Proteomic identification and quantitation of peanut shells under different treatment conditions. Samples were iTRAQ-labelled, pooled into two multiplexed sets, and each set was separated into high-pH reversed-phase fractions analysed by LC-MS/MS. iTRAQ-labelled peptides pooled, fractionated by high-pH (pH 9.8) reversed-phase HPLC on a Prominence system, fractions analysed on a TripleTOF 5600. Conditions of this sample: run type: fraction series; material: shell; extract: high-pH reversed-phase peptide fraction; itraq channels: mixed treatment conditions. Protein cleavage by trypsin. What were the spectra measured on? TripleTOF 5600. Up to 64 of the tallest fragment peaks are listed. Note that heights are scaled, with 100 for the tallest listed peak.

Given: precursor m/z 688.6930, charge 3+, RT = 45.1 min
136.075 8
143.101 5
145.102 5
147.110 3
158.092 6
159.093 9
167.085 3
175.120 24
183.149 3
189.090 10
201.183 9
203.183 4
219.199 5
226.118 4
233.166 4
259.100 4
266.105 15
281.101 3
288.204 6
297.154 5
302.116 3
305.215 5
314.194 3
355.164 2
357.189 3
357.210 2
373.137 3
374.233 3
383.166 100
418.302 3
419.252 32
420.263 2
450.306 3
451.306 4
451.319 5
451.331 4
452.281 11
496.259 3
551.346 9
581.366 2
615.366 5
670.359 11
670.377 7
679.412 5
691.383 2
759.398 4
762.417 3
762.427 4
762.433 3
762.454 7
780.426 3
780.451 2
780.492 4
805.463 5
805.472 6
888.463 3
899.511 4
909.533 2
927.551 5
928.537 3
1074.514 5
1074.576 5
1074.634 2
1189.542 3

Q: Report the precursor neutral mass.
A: Taking the proton mass 1.00728 off the m/z and then multiplying by 3 gives 2063.057 Da.

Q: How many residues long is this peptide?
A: A total of 14 residues.

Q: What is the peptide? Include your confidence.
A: [+304.2054]-NPVFLDWEVNEELR
Certainty: almost certain
Other contenders: none close

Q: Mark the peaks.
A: {"175.120": "y1+", "288.204": "y2+", "759.398": "y6+", "1074.514": "y8+", "1189.542": "y9+", "419.252": "b1+", "615.366": "b3+", "762.454": "b4+", "158.092": "y1-NH3+", "373.137": "internal NEE", "159.093": "imm W"}

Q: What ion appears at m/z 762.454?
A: That peak, m/z 762.454, is b4+: the first 4 residues (NPVF), charge 1+.

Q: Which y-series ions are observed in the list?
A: y1, y2, y6, y8 and y9.

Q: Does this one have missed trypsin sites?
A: None.